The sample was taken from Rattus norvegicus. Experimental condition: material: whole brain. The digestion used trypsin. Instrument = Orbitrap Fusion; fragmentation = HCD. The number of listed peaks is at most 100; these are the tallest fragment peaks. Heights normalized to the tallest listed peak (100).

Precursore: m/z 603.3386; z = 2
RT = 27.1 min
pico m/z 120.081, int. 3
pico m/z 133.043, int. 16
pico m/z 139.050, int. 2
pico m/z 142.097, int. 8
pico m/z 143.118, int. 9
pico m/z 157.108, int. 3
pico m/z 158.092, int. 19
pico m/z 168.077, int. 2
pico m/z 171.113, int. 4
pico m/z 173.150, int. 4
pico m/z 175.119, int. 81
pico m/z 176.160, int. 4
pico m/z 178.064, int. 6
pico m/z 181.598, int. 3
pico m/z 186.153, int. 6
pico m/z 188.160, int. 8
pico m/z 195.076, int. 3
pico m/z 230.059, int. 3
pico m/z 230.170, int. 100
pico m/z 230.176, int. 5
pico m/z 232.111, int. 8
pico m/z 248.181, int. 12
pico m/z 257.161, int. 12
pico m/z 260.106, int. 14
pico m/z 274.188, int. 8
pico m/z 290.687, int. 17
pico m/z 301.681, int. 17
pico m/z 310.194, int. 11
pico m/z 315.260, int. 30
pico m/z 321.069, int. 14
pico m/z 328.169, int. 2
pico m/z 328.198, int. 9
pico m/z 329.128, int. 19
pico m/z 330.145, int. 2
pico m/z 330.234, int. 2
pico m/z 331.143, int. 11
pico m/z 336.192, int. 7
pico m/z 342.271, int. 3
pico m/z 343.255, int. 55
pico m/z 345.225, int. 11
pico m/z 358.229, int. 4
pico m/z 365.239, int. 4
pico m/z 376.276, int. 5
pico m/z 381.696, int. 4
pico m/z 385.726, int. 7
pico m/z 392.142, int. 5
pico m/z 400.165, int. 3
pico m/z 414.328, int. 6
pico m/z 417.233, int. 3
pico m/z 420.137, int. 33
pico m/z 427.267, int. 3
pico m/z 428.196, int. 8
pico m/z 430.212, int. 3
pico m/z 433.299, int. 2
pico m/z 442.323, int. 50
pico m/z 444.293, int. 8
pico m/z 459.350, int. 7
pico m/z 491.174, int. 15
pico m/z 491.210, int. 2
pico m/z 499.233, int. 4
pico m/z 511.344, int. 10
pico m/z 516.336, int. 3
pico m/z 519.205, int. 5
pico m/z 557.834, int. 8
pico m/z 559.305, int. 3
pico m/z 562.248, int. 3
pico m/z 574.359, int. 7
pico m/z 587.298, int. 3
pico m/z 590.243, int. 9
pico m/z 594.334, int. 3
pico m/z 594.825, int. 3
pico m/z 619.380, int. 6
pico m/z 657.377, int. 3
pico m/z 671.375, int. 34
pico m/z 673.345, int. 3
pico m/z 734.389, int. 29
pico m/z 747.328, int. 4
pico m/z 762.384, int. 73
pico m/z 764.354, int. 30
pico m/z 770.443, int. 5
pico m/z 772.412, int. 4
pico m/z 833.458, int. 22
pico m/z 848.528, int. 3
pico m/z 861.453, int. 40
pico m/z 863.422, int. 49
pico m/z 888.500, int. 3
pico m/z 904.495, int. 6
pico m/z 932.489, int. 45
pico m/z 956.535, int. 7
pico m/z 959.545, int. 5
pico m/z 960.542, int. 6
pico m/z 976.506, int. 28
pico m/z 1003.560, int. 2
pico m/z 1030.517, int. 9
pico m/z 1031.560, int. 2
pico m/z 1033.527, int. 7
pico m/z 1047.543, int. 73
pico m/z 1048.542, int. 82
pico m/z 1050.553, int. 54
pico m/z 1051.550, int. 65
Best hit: (tmt)-LVC(cam)C(cam)VAVR, 99%
PTMs: a TMT 6/10/11-plex tag on the N-terminus, carbamidomethylation on C3 and carbamidomethylation on C4 | Formula: C48[13C]4H93N14[15N]O13S2 | Calculated monoisotopic mass: 1204.6623 Da | Precursor mass error: +0.3 ppm | Intensity explained: 54% | Backbone bonds with an ion: 6 of 7 | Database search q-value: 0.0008 | Protein match: Neurobeachin (Nbea, A0A8I6AP41) | Position in protein: 1463-1470 | Species: Rattus norvegicus | Neutral mass: 1204.663 Da
Fragment matches: 133.043 imm C(cam) | 157.108 y1-H2O | 158.092 y1-NH3 | 175.119 y1 | 230.170 whole tag | 257.161 y2-NH3 | 274.188 y2 | 315.260 a1 | 328.198 y3-NH3 | 331.143 int(C(cam)VA) | 343.255 b1 | 345.225 y3 | 414.328 a2 | 420.137 int(VC(cam)C(cam)) | 427.267 y4-NH3 | 430.212 int(C(cam)VAV) | 442.323 b2 | 444.293 y4 | 491.174 int(C(cam)C(cam)VA) | 519.205 int(VC(cam)C(cam)V) | 574.359 a3 | 587.298 y5-NH3 | 594.334 precursor-H2O 2+ | 594.825 precursor-NH3 2+ | 734.389 a4 | 747.328 y6-NH3 | 762.384 b4 | 764.354 y6 | 833.458 a5 | 861.453 b5 | 863.422 y7 | 904.495 a6 | 932.489 b6 | 1003.560 a7 | 1031.560 b7